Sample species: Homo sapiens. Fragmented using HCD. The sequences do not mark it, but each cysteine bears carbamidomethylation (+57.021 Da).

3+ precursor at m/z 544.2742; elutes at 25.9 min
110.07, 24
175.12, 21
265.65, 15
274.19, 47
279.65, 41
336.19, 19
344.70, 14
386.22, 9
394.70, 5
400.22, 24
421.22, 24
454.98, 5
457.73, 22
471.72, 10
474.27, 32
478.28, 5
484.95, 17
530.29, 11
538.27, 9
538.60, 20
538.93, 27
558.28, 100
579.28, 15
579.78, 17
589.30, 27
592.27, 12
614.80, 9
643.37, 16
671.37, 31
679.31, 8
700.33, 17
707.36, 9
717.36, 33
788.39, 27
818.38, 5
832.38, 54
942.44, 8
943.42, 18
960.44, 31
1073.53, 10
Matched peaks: 175.12 -> y1 +R, 274.19 -> y2 +V, 474.27 -> y4 +AE, 589.30 -> y5 +D, 717.36 -> y6 +Q, 832.38 -> y7 +D, 960.44 -> y8 +Q, 1073.53 -> y9 +L, 421.22 -> b3 +RTY, 558.28 -> b4 +H, 279.65 -> b4²⁺, 671.37 -> b5 +L, 336.19 -> b5²⁺, 400.22 -> b6²⁺ +Q, 457.73 -> b7²⁺ +D, 579.28 -> b9²⁺ +QD, 614.80 -> b10²⁺ +A, 679.31 -> b11²⁺ +E, 700.33 -> y6-NH3, 942.44 -> y8-H2O, 943.42 -> y8-NH3, 471.72 -> y8-H2O²⁺, 530.29 -> a4, 643.37 -> a5, 538.27 -> parent-H2O³⁺, 538.60 -> parent-NH3³⁺, 110.07 -> immonium H, 538.93 -> parent-NH3³⁺ M+1, 579.78 -> b9²⁺ M+1
Candidates:
#1 RTYHLQDQDAEVR [secure]
Calculated mass: 1629.7859 Da
Precursor error: +9.1 ppm
Intensity explained: 86%
Protein match: Aminopeptidase O (AOPEP, Q8N6M6)
Observed mass: 1629.801 Da